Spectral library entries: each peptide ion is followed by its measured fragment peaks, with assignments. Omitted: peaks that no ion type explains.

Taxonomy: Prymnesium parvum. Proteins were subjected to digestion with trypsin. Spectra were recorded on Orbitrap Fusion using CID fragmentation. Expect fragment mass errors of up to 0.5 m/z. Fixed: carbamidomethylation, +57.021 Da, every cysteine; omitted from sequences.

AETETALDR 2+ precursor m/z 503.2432
173.1 8 a2
175.2 7 y1
201.1 18 b2
290.2 6 y2
302.1 5 b3
403.3 14 y3
413.1 5 b4-H2O
431.2 6 b4
474.3 6 y4
475.3 3 y4 iso1
494.2 100 precursor-H2O++
532.3 3 b5
575.3 9 y5
576.2 4 y5 iso1
603.3 4 b6
704.4 6 y6
705.3 3 y6 iso1
716.3 3 b7
805.5 32 y7
806.4 19 y7 iso1
Certainty: secure, 99%

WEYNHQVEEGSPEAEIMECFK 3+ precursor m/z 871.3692
454.2 24 y3
566.2 40 y4-NH3
583.3 47 y4
608.3 19 b9++
627.3 100 y10++
680.3 19 b11++
714.3 66 y5
827.4 37 y6
829.3 41 b14++
893.6 25 b15++
956.4 38 y7
957.4 48 b7
958.4 29 b7 iso1
1027.5 34 y8
1253.6 65 y10
1254.6 81 b10-H2O
1341.6 35 b11-H2O
1359.6 56 b11
Certainty: secure, 99%